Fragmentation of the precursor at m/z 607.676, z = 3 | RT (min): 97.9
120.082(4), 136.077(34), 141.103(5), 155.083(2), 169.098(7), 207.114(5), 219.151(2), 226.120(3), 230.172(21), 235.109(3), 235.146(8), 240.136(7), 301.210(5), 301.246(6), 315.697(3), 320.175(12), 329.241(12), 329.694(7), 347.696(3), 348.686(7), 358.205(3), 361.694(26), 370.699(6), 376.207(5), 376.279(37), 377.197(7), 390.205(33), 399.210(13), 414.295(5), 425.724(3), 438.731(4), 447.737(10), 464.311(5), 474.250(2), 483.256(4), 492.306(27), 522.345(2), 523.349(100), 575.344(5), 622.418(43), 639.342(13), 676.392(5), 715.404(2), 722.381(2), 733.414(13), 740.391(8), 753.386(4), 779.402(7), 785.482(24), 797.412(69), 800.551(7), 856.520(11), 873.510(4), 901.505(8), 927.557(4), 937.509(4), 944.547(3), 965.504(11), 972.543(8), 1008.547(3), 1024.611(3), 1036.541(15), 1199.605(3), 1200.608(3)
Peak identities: {"376.28": "y1", "523.35": "y2", "622.42": "y3", "785.48": "y4", "856.52": "y5", "927.56": "y6", "1024.61": "y7", "329.24": "b1", "492.31": "b2", "639.34": "b3", "740.39": "b4", "797.41": "b5", "965.50": "b7", "1036.54": "b8", "1199.61": "b9", "575.34": "b3-CH4SO", "676.39": "b4-CH4SO", "722.38": "b4-H2O", "733.41": "b5-CH4SO", "779.40": "b5-H2O", "901.51": "b7-CH4SO", "972.54": "b8-CH4SO", "301.25": "a1", "464.31": "a2", "937.51": "a7", "1008.55": "a8", "141.10": "internal-PA-CO", "155.08": "internal-GP", "169.10": "internal-PA", "207.11": "internal-AY-CO", "226.12": "internal-GPA", "235.11": "internal-AY", "240.14": "internal-PAA", "120.08": "F immonium", "136.08": "Y immonium", "230.17": "cleaved tag", "1200.61": "b9 M+1"}
Peptide matches: {"(+229.16)-VYM(+15.99)TGPAAYVFK(+229.16)": "confident"}
PTMs: a TMT 6/10/11-plex tag on the N-terminus, oxidation on M3 and a TMT 6/10/11-plex tag on K12
Molecular formula: C81[13C]8H135N15[15N]2O21S
Intensity explained: 74%
Bond coverage: 11 of 11
From protein: Diaminopimelate epimerase (dapF, B8FSD4)
Protein's organism: Desulfitobacterium hafniense
Order not fixed by the main ion series: none

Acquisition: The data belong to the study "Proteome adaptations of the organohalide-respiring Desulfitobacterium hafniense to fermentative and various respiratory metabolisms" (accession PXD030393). Sampled organism(s): Desulfitobacterium hafniense DCB-2. Sample conditions: strain: DCB-2; material: cells; extract: OFF-Gel peptide fraction; fraction: 12. Digestion was done with trypsin. Measured on Orbitrap Fusion Lumos (HCD).